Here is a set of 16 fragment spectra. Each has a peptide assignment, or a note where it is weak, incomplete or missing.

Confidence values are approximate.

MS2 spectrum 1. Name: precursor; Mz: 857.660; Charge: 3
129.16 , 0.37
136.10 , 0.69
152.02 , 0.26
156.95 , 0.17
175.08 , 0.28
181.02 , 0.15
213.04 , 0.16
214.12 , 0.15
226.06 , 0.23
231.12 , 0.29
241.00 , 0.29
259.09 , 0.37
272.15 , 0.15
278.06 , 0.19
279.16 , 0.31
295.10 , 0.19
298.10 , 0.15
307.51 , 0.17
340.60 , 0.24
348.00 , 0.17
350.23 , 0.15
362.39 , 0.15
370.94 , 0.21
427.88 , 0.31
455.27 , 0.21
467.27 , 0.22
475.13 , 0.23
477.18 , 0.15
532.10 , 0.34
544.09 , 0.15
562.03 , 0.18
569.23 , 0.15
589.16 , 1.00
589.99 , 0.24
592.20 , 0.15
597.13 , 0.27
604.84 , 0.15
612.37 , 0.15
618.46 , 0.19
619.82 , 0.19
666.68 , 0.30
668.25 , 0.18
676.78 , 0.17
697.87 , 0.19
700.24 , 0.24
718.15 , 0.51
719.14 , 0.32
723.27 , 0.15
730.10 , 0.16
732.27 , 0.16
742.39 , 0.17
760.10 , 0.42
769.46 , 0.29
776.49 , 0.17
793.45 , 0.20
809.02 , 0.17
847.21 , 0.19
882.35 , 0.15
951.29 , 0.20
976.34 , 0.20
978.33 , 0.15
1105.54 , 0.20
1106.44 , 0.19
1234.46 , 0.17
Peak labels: no ion series assigned
Proposed peptide: no peptide assigned

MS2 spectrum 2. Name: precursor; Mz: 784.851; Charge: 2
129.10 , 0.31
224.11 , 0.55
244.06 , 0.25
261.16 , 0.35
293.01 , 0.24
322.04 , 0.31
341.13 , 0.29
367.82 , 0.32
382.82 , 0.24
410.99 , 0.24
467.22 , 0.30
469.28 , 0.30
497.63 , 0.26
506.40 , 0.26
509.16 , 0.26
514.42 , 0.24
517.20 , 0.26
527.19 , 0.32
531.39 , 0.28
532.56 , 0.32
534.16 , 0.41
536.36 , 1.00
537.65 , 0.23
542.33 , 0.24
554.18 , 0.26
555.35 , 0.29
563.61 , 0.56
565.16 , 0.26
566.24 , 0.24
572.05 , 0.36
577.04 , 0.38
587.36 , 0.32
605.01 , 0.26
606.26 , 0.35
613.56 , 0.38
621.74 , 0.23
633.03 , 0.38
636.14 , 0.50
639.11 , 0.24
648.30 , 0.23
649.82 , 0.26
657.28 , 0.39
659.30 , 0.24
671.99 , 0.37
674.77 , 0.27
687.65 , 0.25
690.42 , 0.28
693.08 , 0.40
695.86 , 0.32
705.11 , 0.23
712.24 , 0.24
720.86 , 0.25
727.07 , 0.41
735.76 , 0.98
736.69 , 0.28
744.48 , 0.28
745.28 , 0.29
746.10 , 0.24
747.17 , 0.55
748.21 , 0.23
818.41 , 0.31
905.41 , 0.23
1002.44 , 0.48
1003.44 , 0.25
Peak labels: no ion series assigned
Proposed peptide: none found

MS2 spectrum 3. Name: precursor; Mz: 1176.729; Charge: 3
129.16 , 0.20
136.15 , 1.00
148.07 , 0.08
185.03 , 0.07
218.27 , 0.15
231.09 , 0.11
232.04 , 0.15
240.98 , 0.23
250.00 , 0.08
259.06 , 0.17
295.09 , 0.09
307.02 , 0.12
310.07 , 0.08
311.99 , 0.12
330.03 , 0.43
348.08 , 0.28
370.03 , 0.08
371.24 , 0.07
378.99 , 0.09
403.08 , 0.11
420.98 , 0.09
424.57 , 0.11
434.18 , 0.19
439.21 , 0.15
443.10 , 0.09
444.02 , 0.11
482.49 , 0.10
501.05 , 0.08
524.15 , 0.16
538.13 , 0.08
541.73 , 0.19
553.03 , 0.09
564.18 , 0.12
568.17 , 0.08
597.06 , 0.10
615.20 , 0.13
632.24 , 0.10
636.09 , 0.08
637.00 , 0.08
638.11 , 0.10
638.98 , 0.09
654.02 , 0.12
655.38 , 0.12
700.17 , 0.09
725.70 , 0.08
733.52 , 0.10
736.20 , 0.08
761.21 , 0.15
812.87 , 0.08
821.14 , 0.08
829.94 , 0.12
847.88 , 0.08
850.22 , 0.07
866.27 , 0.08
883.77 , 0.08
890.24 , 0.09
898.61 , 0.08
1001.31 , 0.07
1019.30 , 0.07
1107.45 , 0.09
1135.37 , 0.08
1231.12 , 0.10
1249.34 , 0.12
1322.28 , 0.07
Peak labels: no ion series assigned
Proposed peptide: unassigned

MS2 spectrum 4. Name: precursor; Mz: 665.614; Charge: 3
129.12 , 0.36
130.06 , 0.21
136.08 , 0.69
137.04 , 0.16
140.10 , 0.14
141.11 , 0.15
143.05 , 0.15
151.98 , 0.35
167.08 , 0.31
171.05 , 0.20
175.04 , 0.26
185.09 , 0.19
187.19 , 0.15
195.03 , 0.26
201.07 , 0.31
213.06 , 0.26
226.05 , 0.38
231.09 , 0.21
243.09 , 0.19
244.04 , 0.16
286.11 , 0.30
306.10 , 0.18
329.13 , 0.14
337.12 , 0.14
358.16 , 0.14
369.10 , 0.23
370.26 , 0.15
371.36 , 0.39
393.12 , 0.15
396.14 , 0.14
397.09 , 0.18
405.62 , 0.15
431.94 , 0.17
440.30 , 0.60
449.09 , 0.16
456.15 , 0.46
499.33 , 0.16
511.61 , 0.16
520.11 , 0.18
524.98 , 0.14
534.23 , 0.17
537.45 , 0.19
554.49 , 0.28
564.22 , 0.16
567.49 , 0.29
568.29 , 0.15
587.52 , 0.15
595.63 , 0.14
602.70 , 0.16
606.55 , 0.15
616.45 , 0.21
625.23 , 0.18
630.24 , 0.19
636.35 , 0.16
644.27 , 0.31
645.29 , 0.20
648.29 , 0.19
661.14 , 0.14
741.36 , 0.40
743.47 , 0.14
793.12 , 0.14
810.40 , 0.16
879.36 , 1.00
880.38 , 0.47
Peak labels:
  175.04 y1 +R
  369.10 y3 +GH
  185.09 y3 2+
  456.15 y4 +S
  644.27 y6 +GM
  741.36 y7 +P
  371.36 y7 2+
  231.09 b2 +ET
  810.40 y8-H3PO4
  648.29 y13-H3PO4 2+
  213.06 b2-H2O
Proposed peptide: ETENQGLDISS[+79.9663]PGMSGHR
Probability: 95%
Modifications: phosphorylation on S11
Species: Mus musculus
Order not shown by the fragments: E1-T2, E3-S11, G13-M14, G16-H17

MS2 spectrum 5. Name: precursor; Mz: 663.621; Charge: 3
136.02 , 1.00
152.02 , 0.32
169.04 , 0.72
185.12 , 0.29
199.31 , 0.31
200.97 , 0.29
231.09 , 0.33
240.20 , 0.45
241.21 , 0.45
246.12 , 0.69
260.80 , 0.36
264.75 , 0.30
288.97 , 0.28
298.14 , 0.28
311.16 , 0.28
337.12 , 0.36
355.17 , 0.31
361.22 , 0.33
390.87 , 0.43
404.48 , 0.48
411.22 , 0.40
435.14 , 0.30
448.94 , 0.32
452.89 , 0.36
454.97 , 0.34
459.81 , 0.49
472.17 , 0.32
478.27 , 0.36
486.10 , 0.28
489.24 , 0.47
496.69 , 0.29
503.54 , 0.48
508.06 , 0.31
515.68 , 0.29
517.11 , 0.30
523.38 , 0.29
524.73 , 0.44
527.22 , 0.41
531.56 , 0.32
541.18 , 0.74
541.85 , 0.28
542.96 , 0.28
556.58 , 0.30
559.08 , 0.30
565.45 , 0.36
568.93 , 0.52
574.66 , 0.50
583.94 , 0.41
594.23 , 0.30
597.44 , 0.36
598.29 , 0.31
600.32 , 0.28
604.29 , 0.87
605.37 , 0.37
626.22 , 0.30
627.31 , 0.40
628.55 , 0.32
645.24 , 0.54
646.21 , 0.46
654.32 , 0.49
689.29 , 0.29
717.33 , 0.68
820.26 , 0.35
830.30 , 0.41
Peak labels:
  246.12 y2 +AR
  361.22 y3 +D
  489.24 y4 +Q
  604.29 y5 +D
  717.33 y6 +I
  830.30 y7 +L
  200.97 b2 +AE
  515.68 b9 2+
  298.14 b3-H2O
  605.37 y5 13C
Proposed peptide: AEDGSVIDY[+79.9663]ELIDQDAR
Probability: 55%
Other possibilities: AEDGS[+79.9663]VIDYELIDQDAR (40%)
Positional isomers that this scan does not fully resolve.
Species: Mus musculus

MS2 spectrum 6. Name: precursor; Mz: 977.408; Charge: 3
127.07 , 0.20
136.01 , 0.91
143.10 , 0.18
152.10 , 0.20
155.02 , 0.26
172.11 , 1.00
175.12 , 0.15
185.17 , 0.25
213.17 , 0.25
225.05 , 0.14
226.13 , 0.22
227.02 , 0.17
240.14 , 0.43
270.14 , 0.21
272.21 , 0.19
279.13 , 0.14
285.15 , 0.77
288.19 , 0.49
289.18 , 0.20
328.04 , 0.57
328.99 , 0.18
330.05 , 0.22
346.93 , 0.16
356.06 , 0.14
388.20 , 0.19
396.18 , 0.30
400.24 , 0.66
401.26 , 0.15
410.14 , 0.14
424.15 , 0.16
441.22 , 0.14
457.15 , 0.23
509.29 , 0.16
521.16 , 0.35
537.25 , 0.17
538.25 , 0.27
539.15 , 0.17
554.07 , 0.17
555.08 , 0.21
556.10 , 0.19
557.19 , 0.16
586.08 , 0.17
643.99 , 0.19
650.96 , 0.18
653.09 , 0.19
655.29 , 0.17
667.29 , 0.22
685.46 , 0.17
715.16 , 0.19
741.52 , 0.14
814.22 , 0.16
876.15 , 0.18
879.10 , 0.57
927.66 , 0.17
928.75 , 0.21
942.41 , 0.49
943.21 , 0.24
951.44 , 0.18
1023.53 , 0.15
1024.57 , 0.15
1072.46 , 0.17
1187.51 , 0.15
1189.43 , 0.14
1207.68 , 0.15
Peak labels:
  152.10 y2 2+ +RK
  400.24 y3 +P
  328.04 y5 2+ +SS[+79.9663]
  521.16 y8 2+ +EEE
  1189.43 y19 2+
  172.11 b2 +GN
  285.15 b3 +L
  441.22 b5 +VG
  1072.46 y9-H3PO4
  1187.51 y10-H3PO4
  155.02 b2-NH3
  424.15 b5-NH3
  537.25 b6-NH3 or y9-H3PO4 2+
  685.46 b13-H2O 2+ or y6-H3PO4
  136.01 Imm-Y
  401.26 y3 13C
Proposed peptide: GNLVGLVDYPDDEEEDEEEESS[+79.9663]PRK
Probability: 90%
Other possibilities: GNLVGLVDYPDDEEEDEEEES[+79.9663]SPRK (5%)
Positional isomers that this scan does not fully resolve.
Modifications: phosphorylation on S22
Species: Mus musculus
Order not shown by the fragments: G1-N2, V4-G5, V7-E17, S21-S22, R24-K25

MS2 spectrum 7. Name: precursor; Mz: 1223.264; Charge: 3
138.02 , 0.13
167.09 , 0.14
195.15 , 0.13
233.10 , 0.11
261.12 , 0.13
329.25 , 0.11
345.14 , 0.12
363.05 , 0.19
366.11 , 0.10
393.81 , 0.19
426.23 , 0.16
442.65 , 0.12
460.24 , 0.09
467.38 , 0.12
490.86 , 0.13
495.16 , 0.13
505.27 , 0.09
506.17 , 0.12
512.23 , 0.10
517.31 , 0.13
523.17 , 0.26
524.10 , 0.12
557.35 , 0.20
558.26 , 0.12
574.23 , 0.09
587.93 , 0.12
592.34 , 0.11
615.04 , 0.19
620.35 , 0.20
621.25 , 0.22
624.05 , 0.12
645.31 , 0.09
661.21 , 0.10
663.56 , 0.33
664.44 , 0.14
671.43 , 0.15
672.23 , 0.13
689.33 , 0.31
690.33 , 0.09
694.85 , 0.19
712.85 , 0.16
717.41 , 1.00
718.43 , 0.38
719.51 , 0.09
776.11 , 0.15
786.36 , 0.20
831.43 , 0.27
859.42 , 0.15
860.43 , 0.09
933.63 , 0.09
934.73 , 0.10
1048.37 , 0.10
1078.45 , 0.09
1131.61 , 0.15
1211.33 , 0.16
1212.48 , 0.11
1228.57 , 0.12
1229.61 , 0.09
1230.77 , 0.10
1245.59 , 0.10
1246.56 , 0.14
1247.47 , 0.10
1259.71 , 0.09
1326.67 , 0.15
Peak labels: no ion series assigned
Proposed peptide: none found

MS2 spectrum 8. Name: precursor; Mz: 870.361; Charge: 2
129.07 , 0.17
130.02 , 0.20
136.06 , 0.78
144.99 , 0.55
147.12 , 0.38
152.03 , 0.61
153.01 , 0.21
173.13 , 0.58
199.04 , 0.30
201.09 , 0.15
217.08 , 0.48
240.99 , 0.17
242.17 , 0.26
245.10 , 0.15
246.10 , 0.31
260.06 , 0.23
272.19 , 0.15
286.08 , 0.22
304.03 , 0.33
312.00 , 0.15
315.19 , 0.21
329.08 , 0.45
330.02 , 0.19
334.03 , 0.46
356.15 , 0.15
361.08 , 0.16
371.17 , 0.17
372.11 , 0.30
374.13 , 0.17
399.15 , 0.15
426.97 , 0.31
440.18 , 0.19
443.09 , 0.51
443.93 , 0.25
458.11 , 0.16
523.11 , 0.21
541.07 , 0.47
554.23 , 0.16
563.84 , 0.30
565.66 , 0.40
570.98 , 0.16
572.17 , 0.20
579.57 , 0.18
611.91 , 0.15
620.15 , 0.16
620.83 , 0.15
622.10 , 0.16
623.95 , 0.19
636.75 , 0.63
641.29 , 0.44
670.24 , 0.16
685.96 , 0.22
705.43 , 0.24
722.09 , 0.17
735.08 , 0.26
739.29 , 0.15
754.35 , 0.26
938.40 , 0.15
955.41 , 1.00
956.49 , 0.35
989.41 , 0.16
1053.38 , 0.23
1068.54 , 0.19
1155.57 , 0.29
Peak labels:
  147.12 y1 +K
  246.10 y2 +V
  541.07 y5 +AGS[+79.9663]
  670.24 y6 +E
  173.13 b2 +TA
  260.06 b3 +S
  129.07 y1-H2O
  130.02 y1-NH3
  315.19 y3-H3PO4
  372.11 y4-H3PO4
  443.09 y5-H3PO4
  523.11 y5-H2O
  739.29 y7-H3PO4
  426.97 y8-H3PO4 2+
  242.17 b3-H2O
  371.17 b4-H2O
  458.11 b5-H2O
  144.99 a2
  361.08 a4
  1053.38 y10-H3PO4 or b10-NH3
Proposed peptide: TASESISNLS[+79.9663]EAGS[+79.9663]VK
Probability: 35%
Other possibilities: TASES[+79.9663]ISNLSEAGS[+79.9663]VK (30%); TASESIS[+79.9663]NLSEAGS[+79.9663]VK (25%); TAS[+79.9663]ESISNLSEAGS[+79.9663]VK (5%)
Positional isomers that this scan does not fully resolve.
Species: Mus musculus

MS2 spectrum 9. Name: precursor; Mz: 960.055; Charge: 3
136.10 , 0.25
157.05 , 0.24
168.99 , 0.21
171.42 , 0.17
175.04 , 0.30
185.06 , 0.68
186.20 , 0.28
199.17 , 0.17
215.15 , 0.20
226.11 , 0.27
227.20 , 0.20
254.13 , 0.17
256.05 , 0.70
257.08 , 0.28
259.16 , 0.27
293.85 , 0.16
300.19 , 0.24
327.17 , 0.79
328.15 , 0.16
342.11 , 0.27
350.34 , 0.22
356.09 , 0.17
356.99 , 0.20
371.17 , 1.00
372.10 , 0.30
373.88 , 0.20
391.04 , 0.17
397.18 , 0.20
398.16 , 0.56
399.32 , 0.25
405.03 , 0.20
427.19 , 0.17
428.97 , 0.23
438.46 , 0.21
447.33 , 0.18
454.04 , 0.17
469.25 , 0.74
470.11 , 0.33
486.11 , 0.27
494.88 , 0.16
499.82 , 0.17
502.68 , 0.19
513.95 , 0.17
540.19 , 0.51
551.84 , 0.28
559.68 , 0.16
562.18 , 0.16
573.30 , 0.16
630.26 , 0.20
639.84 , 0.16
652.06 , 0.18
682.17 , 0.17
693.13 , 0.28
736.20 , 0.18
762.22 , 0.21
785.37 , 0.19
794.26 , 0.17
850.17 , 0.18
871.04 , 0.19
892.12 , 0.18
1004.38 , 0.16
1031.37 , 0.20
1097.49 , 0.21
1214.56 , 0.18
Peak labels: no ion series assigned
Proposed peptide: no peptide assigned

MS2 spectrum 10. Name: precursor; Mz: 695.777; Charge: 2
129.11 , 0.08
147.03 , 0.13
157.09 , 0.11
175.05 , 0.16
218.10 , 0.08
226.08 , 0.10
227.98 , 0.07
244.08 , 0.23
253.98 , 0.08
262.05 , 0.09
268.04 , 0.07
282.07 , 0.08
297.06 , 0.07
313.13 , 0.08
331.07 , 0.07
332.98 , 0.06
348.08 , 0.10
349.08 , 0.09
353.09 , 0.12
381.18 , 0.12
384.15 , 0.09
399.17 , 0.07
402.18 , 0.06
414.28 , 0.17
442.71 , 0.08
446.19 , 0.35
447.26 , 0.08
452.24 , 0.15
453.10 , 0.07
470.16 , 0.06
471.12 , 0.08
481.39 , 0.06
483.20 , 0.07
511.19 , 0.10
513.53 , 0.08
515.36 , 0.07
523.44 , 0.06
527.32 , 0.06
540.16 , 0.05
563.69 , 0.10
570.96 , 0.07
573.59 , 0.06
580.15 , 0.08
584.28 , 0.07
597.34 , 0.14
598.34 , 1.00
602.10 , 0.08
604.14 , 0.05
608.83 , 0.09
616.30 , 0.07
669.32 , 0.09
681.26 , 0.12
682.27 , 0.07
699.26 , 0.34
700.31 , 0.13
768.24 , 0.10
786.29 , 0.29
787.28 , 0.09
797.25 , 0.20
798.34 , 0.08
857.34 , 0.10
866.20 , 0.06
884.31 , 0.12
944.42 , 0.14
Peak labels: no ion series assigned
Proposed peptide: unassigned

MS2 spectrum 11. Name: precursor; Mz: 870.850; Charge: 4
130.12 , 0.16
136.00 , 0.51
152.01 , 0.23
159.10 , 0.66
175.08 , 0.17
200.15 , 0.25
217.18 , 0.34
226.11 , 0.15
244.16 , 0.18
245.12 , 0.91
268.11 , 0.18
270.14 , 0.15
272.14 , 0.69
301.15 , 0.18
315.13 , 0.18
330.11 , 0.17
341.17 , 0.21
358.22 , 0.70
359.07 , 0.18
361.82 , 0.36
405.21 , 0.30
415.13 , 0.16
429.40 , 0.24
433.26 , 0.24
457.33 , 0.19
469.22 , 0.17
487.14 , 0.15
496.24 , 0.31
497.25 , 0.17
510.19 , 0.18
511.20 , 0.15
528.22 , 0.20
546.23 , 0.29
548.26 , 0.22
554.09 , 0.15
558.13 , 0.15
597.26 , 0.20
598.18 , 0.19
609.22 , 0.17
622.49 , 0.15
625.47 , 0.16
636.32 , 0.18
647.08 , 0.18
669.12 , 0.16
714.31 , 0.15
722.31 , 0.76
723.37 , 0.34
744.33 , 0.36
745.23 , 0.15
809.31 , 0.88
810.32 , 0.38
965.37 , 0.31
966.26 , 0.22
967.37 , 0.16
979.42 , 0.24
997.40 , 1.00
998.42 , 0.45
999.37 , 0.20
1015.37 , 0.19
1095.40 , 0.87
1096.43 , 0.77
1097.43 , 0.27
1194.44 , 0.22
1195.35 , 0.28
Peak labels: no ion series assigned
Proposed peptide: unassigned

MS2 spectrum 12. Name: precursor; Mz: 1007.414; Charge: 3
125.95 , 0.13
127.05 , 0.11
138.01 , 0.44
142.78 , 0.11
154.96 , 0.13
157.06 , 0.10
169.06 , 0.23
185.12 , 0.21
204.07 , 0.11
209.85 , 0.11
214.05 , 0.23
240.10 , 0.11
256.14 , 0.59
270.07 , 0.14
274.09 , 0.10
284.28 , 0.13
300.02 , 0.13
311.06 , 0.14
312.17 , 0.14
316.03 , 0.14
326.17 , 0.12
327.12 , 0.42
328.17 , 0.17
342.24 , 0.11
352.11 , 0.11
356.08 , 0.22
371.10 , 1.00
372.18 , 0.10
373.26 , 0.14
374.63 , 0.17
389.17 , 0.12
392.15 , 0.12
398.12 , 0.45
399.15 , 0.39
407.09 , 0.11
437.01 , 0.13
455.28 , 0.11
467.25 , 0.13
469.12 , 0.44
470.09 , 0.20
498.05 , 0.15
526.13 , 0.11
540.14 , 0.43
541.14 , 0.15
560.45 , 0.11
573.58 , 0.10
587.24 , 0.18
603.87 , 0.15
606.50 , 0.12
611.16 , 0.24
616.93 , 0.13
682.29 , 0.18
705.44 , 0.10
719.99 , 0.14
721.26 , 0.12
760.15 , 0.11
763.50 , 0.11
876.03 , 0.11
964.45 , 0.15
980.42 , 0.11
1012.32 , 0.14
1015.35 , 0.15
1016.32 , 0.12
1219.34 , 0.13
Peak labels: no ion series assigned
Proposed peptide: unknown

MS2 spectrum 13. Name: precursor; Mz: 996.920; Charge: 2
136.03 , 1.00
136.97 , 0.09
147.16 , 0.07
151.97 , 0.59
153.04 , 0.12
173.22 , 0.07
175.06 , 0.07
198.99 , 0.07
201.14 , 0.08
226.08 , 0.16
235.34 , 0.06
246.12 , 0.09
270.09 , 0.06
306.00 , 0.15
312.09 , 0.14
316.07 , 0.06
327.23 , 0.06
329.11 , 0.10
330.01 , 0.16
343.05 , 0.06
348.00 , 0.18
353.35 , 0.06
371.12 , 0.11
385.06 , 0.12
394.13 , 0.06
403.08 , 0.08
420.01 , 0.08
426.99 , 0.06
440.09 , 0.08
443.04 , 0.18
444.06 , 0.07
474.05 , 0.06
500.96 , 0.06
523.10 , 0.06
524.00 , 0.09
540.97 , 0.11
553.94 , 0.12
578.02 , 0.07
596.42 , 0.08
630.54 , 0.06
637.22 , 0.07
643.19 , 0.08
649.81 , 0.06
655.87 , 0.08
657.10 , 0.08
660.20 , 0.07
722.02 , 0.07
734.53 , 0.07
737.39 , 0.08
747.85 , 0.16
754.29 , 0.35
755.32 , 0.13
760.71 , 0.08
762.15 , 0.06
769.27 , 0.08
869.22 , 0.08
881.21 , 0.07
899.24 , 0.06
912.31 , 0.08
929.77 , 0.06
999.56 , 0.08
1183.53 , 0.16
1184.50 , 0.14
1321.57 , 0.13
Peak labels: no ion series assigned
Proposed peptide: no confident match

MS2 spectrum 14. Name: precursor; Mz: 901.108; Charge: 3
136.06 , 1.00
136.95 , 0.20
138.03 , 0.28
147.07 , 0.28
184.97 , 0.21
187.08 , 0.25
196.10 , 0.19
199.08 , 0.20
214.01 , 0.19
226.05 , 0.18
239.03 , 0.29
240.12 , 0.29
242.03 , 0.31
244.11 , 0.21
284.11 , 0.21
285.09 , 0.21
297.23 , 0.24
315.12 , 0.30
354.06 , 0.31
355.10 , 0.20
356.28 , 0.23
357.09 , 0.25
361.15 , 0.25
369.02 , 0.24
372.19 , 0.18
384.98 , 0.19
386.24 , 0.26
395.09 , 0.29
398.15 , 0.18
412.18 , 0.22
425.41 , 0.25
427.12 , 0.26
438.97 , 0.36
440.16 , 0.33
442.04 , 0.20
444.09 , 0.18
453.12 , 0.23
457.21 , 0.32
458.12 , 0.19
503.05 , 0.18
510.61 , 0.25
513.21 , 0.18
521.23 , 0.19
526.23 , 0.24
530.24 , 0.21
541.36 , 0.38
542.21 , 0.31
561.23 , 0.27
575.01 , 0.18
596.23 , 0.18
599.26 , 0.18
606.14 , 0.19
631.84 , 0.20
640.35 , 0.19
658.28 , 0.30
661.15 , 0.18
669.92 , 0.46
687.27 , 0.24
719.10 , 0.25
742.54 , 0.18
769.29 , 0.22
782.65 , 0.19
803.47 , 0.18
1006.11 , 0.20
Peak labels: no ion series assigned
Proposed peptide: no peptide assigned

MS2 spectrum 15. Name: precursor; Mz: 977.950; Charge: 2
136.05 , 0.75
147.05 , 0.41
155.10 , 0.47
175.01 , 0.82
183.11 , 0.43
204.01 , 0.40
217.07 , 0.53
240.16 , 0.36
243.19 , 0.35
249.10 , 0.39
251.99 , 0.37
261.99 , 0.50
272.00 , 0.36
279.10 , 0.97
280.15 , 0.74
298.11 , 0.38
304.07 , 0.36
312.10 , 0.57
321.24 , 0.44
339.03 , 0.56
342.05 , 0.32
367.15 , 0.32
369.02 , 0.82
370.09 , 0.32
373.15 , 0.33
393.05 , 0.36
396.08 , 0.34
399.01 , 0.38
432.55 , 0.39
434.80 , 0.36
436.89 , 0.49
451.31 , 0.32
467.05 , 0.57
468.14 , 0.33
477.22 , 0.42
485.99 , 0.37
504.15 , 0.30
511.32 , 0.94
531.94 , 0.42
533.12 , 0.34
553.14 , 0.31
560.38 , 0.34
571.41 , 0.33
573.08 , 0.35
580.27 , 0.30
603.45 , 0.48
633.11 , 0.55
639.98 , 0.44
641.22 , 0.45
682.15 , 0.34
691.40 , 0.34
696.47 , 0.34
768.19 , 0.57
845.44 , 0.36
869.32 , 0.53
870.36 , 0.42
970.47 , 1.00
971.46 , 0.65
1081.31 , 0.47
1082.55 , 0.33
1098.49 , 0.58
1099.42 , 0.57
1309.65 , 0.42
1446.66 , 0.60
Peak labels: no ion series assigned
Proposed peptide: unassigned

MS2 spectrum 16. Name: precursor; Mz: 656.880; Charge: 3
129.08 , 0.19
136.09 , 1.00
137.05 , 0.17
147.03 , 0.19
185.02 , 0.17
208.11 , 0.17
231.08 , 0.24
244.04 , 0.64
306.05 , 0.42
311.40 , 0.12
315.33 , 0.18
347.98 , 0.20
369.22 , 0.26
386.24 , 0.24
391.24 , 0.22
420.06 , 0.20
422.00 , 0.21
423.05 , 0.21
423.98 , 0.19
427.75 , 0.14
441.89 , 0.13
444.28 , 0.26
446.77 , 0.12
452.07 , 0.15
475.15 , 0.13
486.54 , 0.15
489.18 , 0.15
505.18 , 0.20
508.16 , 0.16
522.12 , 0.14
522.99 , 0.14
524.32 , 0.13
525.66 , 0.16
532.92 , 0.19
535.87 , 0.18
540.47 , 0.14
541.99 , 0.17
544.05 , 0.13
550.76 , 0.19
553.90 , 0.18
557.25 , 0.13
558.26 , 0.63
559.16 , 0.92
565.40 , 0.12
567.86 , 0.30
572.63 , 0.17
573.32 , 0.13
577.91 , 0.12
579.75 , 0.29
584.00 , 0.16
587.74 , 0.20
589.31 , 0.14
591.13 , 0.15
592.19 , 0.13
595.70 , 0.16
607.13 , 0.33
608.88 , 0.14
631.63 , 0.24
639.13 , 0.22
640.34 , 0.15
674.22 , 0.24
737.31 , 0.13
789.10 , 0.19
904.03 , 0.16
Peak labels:
  147.03 y1 +K
  244.04 y2 +P
  559.16 y5 +DEA
  674.22 y6 +D
  567.86 y10 2+
  591.13 b9 2+
  129.08 b2 2+ or y1-H2O
Proposed peptide: KQES[+79.9663]S[+79.9663]DDDDDDDEAPK
Probability: 99%
Modifications: phosphorylation on S4 and phosphorylation on S5
Species: Mus musculus
Order not shown by the fragments: K1-D6, D12-A14

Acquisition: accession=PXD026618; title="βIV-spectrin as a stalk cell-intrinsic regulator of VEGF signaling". The sample under study is from Mus musculus. The instrument in this experiment was Orbitrap Fusion Lumos. Expect fragment mass errors of up to 0.5 m/z.